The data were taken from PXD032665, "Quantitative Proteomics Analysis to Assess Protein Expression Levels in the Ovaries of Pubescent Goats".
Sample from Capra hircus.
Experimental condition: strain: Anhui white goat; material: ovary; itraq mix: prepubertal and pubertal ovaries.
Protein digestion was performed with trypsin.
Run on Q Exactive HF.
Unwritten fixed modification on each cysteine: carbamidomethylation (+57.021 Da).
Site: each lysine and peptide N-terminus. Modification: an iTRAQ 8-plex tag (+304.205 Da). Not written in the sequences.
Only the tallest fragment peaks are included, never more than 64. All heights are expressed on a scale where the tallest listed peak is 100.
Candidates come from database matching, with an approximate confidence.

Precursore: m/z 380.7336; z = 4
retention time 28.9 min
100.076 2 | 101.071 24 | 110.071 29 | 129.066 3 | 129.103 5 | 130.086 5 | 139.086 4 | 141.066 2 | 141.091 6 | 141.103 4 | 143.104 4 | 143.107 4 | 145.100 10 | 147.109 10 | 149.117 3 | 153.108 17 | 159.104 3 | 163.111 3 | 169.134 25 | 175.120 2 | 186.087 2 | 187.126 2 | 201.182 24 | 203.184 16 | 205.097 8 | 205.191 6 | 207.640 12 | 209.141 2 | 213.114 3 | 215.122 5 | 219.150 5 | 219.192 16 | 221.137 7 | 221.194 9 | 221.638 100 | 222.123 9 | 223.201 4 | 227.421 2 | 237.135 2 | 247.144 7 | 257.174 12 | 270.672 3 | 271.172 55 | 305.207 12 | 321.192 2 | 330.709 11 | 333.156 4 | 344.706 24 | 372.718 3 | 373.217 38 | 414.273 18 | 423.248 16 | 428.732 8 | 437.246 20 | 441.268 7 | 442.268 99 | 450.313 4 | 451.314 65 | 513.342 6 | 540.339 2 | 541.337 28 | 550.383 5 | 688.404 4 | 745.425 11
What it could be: {"HVFGQPVK": 0.99}
Mods: only the fixed ones | Share of listed intensity explained: 64% | Protein's organism: Capra hircus | Order not fixed by the main ion series: none
What each peak is:
451.314 → y1
550.383 → y2
442.268 → b1
221.638 → b1^2
541.337 → b2
271.172 → b2^2
688.404 → b3
344.706 → b3^2
745.425 → b4
373.217 → b4^2
437.246 → b5^2
428.732 → b5-NH3^2
414.273 → a1
513.342 → a2
186.087 → internal GQ
205.097 → internal FG
247.144 → internal VF
333.156 → internal FGQ
101.071 → Q immonium
110.071 → H immonium